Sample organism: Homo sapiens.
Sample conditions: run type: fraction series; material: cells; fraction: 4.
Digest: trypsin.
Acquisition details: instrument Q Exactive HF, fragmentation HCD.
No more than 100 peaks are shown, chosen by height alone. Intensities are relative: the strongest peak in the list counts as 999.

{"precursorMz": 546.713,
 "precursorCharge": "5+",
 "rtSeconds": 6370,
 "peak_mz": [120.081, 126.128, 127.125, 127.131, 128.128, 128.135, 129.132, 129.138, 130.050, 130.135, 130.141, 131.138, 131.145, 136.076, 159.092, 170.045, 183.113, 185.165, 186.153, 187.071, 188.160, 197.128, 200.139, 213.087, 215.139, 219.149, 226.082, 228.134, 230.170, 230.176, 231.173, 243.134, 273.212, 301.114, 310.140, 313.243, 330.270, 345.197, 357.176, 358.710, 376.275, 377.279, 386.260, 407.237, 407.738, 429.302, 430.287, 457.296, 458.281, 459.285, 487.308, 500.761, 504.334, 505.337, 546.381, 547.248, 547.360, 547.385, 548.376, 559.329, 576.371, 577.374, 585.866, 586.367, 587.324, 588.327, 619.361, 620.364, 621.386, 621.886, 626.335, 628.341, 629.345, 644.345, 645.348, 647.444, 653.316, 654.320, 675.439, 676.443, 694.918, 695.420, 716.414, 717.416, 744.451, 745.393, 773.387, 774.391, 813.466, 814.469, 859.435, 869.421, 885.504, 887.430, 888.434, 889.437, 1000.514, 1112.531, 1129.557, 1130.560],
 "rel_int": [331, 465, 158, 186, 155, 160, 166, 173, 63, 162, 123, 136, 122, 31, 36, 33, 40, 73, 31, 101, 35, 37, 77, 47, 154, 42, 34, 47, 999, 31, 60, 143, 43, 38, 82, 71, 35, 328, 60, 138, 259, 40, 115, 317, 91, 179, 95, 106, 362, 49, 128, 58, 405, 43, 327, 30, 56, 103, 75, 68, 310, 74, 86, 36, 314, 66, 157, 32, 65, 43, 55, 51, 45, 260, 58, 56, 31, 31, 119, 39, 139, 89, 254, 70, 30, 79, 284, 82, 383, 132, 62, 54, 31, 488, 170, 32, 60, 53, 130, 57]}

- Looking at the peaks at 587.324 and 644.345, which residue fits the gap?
  The peaks are 57.021 apart, matching glycine (G) with residue mass 57.021.

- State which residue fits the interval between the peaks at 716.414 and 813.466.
  Peak-to-peak difference 97.052; matches proline (P), residue mass 97.053.

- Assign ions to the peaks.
  230.170 [intact tag], 887.430 [b6], 126.128 [reporter ion], 504.334 [y2], 813.466 [y5], 458.281 [b2], 120.081 [immonium F], 345.197 [b1], 407.237 [y5++], 587.324 [b3], 576.371 [internal FAK[TMT6plex]], 773.387 [b5], 644.345 [b4], 376.275 [y1], 716.414 [y4], 127.131 [reporter ion], 429.302 [internal AK[TMT6plex]], 129.138 [reporter ion], 888.434 [b6 isotope], 129.132 [reporter ion], 130.135 [reporter ion], 128.135 [reporter ion], 127.125 [reporter ion], 619.361 [y3], 128.128 [reporter ion], 215.139 [internal LE-CO], 243.134 [internal LE], 694.918 [y8++], 358.710 [y4++], 131.138 [reporter ion], 814.469 [y5 isotope], 1129.557 [b8], 487.308 [y2-NH3], 130.141 [reporter ion], 131.145 [reporter ion], 675.439 [internal VFAK[TMT6plex]], 187.071 [internal EG], 430.287 [a2], 407.738 [y5++ isotope], 695.420 [y8++ isotope], 585.866 [y6++], 774.391 [b5 isotope], 310.140 [internal PPD], 745.393 [a5], 200.139 [internal NI-CO], 577.374 [internal FAK[TMT6plex] isotope], 717.416 [y4 isotope], 559.329 [a3], 588.327 [b3 isotope], 621.386 [y7++], 859.435 [a6], 231.173 [intact tag isotope], 357.176 [internal ENI], 1000.514 [b7], 645.348 [b4 isotope], 1130.560 [b8 isotope], 626.335 [b4-H2O], 869.421 [b6-H2O], 1112.531 [b8-NH3], 459.285 [b2 isotope], 213.087 [internal PD], 228.134 [internal NI], 505.337 [y2 isotope], 621.886 [y7++ isotope], 377.279 [y1 isotope], 676.443 [internal VFAK[TMT6plex] isotope], 301.114 [internal GEN], 586.367 [y6++ isotope], 889.437 [b6 2nd isotope], 620.364 [y3 isotope], 744.451 [y9++]

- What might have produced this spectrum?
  {"[TMT6plex]-DLEGENIEIVFAK[TMT6plex]PPDQK[TMT6plex]": "99%"}

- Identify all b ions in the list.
  b1, b2, b3, b4, b5, b6, b7 and b8.